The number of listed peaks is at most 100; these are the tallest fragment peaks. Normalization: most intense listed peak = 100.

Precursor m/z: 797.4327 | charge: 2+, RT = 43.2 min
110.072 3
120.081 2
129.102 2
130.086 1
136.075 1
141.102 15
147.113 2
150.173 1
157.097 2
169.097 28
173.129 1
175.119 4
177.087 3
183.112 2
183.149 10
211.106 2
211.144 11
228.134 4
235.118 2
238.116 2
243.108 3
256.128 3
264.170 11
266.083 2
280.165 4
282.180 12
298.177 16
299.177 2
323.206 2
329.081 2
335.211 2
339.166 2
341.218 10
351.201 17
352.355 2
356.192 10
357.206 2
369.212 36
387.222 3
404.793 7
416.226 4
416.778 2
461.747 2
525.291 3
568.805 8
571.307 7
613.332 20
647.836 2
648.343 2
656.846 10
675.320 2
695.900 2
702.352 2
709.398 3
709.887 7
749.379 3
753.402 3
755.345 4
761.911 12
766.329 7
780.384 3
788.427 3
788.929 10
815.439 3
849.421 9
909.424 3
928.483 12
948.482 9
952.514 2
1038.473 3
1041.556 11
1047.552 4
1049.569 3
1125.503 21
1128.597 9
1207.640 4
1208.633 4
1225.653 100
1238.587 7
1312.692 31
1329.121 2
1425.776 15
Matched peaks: y(2) +SA at 177.087 | y(4) +PI at 387.222 | y(6) +PS at 571.307 | y(9) +NSR at 928.483 | y(10) +L at 1041.556 | y(11) +S at 1128.597 | y(12) +P at 1225.653 | y(12)²⁺ at 613.332 | y(13) +S at 1312.692 | y(13)²⁺ at 656.846 | y(14) +L at 1425.776 | y(15)²⁺ +P at 761.911 | b(2) +AP at 169.097 | b(3) +L at 282.180 | b(4) +S at 369.212 | b(12) at 1207.640 | b(14)²⁺ +PI at 709.398 | y(12)-NH3 at 1208.633 | y(13)-H2O²⁺ at 647.836 | y(15)-NH3²⁺ at 753.402 | b(3)-H2O at 264.170 | b(4)-H2O at 351.201 | a(2) at 141.102 | a(4) at 341.218 | p-H2O²⁺ at 788.427 | p-NH3²⁺ at 788.929 | int PL-CO at 183.149 | int PL at 211.144 | int LN at 228.134 | int PLS-H2O at 280.165 | int PLS at 298.177 | y(13)-H2O²⁺ isotope at 648.343
Best hit: APLSPSLNSRPSPISA (0.99)
Mods: none | Explained intensity: 71% | Species: Homo sapiens

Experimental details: Sample: Homo sapiens. The fragmentation method was HCD.